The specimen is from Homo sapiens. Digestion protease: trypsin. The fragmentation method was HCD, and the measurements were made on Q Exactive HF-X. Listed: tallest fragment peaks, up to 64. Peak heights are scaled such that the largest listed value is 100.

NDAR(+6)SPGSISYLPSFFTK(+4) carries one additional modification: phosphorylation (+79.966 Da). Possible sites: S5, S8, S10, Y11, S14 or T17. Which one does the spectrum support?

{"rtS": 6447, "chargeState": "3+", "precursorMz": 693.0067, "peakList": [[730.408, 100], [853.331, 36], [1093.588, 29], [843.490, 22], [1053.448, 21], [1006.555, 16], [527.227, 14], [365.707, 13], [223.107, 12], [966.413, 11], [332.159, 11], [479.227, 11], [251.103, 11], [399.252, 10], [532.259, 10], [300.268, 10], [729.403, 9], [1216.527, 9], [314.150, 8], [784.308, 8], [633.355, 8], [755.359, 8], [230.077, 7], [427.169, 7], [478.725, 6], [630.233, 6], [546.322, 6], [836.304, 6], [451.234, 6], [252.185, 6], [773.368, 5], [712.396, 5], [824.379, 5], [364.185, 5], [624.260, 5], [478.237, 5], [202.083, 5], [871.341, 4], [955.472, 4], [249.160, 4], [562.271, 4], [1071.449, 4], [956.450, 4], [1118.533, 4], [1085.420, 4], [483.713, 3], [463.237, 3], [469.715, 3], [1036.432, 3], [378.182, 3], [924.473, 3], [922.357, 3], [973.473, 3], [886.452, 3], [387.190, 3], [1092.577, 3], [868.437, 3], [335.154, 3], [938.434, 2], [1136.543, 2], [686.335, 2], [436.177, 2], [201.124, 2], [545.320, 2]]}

The site is S5: NDAR(+6)S(ph)PGSISYLPSFFTK(+4). S5 fits b5 at 630.233 and b7 at 784.308; the alternative, S8, fails to. The modification must be on S5, not on S10, to fit b5 at 630.233, b7 at 784.308 and y9 at 1093.588. S5, not Y11, is consistent with b7 at 784.308, y8 at 1006.555 and y9 at 1093.588.

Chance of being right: 0.99
Assigned peaks: 252.185 -> y2, 399.252 -> y3, 546.322 -> y4, 633.355 -> y5, 730.408 -> y6, 365.707 -> y6++, 843.490 -> y7, 1006.555 -> y8, 1093.588 -> y9, 924.473 -> y16++, 230.077 -> b2, 463.237 -> b4, 630.233 -> b5, 784.308 -> b7, 871.341 -> b8, 436.177 -> b8++, 1071.449 -> b10, 712.396 -> y6-H2O, 532.259 -> b5-H3PO4, 686.335 -> b7-H3PO4, 773.368 -> b8-H3PO4, 853.331 -> b8-H2O, 387.190 -> b8-H3PO4++, 427.169 -> b8-H2O++, 886.452 -> b9-H3PO4, 966.413 -> b9-H2O, 483.713 -> b9-H2O++, 973.473 -> b10-H3PO4, 1053.448 -> b10-H2O, 527.227 -> b10-H2O++, 1136.543 -> b11-H3PO4, 202.083 -> a2, 201.124 -> internal SI, 223.107 -> internal SY-CO, 251.103 -> internal SY, 314.150 -> internal PSF-H2O, 332.159 -> internal PSF, 364.185 -> internal ISY, 479.227 -> internal PSFF